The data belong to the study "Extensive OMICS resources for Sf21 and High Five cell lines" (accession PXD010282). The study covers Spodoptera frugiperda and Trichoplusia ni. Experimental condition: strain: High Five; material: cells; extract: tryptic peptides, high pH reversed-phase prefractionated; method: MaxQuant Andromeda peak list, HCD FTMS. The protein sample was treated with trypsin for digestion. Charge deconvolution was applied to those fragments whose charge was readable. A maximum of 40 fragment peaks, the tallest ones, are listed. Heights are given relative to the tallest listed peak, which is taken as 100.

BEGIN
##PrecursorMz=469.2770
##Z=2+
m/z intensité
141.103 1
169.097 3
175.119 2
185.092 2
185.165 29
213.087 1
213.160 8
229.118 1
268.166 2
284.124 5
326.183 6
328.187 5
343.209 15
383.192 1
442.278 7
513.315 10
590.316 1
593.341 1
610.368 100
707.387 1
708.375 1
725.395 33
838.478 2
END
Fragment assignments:
175.119	y1 +R
343.209	y3 +PA
442.278	y4 +V
513.315	y5 +A
610.368	y6 +P
725.395	y7 +D
838.478	y8 +I
213.160	b2 +VI
328.187	b3 +D
326.183	y3-NH3
593.341	y6-NH3
707.387	y7-H2O
708.375	y7-NH3
185.165	a2
141.103	int(PA-CO)
169.097	int(PA)
185.092	int(DP-CO)
213.087	int(DP)
229.118	int(ID)
268.166	int(PAV)
284.124	int(DPA)
383.192	int(DPAV)
Leading candidate: VIDPAVPAR [0.99]
Formula: C42H72N12O12 | Calculated monoisotopic mass: 936.5393 Da | Mass error: +0.2 ppm | Share of listed intensity explained: 100% | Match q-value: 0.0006 | Source protein: Apolipoprotein D (LOC113503014, A0A7E5WIS6) | Species: Trichoplusia ni | Precursor neutral mass: 936.539 Da | Order taken from the database: P7-A8